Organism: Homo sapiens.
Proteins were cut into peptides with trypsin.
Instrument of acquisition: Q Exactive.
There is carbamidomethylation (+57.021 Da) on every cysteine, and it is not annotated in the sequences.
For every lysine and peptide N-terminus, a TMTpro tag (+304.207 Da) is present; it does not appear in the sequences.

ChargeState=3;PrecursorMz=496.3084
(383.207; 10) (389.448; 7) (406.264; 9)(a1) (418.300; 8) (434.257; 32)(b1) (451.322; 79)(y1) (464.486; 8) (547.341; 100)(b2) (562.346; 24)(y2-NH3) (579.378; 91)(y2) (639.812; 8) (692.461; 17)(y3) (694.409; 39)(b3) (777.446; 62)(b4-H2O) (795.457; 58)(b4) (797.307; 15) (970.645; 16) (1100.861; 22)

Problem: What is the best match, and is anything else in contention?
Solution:
1) EIFTLQK | confident